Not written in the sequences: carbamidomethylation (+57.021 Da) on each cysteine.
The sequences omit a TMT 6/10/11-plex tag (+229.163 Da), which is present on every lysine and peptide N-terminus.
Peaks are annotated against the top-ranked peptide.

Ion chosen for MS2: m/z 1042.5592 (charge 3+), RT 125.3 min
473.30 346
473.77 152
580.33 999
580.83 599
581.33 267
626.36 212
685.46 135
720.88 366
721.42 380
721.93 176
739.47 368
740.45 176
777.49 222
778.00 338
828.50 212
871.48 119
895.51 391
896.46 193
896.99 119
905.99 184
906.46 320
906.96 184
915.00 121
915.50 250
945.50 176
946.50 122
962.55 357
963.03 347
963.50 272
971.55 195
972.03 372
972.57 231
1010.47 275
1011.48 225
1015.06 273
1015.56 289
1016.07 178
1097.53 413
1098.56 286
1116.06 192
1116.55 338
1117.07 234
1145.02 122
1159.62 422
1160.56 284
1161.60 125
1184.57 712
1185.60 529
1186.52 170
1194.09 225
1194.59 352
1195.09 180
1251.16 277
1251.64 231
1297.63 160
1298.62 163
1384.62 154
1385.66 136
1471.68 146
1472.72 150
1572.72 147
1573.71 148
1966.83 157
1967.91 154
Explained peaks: {"626.36": "y6", "739.47": "y7", "895.51": "y9", "1010.47": "y10", "1097.53": "y11", "1184.57": "y12", "1297.63": "y13", "1384.62": "y14", "1471.68": "y15", "1572.72": "y16", "945.50": "b6", "473.30": "b6^2", "1159.62": "b8", "580.33": "b8^2", "685.46": "b10^2", "720.88": "b11^2", "777.49": "b12^2", "871.48": "b14^2", "915.50": "b15^2", "972.03": "b16^2", "1015.56": "b17^2", "1116.55": "b19^2", "1145.02": "b20^2", "1194.59": "b21^2", "1251.16": "b22^2", "962.55": "b16-18^2", "905.99": "b15-18^2 or y27-18^3", "740.45": "y7 M+1", "896.46": "y9 M+1", "946.50": "b6 M+1", "1011.48": "y10 M+1", "1098.56": "y11 M+1", "1160.56": "b8 M+1", "1185.60": "y12 M+1", "1298.62": "y13 M+1", "1385.66": "y14 M+1", "1472.72": "y15 M+1", "1573.71": "y16 M+1"}
Proposed peptide: YRIPADVDPLAITSSLSSDGVLTVN[-17.0265]GPR 0.70; or another sequence or form 0.30
Observed mass: 3124.656 Da

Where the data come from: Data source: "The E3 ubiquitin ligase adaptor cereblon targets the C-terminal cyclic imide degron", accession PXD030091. The study's record names Homo sapiens and Bos taurus. Proteins were digested with trypsin. Peptides were fragmented with CID and the spectra were recorded on Orbitrap Fusion Lumos. Expect fragment mass errors of up to 0.5 m/z.